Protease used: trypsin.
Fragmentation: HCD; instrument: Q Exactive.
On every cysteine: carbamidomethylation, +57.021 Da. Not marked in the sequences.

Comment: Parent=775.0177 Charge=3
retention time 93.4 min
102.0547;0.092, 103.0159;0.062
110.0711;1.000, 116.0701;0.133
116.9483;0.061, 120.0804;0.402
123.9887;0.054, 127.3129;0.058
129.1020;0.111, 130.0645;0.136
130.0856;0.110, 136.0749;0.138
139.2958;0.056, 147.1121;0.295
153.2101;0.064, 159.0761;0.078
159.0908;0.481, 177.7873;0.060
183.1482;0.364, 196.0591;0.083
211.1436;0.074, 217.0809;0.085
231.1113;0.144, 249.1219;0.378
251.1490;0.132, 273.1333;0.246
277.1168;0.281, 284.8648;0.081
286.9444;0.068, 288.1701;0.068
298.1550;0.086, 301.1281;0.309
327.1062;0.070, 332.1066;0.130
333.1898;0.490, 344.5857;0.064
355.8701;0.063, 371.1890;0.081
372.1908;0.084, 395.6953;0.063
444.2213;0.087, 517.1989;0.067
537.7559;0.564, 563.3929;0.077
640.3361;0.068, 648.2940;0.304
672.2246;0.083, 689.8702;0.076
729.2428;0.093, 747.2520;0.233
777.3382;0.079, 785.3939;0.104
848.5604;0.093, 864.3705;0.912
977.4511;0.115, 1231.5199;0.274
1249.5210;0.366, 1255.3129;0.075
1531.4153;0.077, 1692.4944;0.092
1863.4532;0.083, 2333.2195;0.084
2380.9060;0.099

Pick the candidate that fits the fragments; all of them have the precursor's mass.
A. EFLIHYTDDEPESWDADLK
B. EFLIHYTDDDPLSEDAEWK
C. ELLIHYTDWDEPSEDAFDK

Best fit: B
Matched b and y ions: 3 for A, 10 for B and 1 for C.

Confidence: secure, 99%
Ions assigned:
102.0547  a1
110.0711  H immonium
120.0804  F immonium
129.1020  y1-H2O
130.0856  y1-NH3
136.0749  Y immonium
147.1121  y1
159.0908  W immonium
183.1482  internal-PL-CO
211.1436  internal-PL
217.0809  internal-TD
249.1219  a2
251.1490  internal-IH
273.1333  internal-HY-CO
277.1168  b2
301.1281  internal-HY
332.1066  internal-TDD
333.1898  y2
372.1908  b3-H2O
444.2213  y3-H2O
517.1989  internal-HYTD
537.7559  y9(2+)
640.3361  b5
648.2940  y5
777.3382  y6
785.3939  b6-H2O
864.3705  y7
977.4511  y8
1231.5199  b10-H2O
1249.5210  b10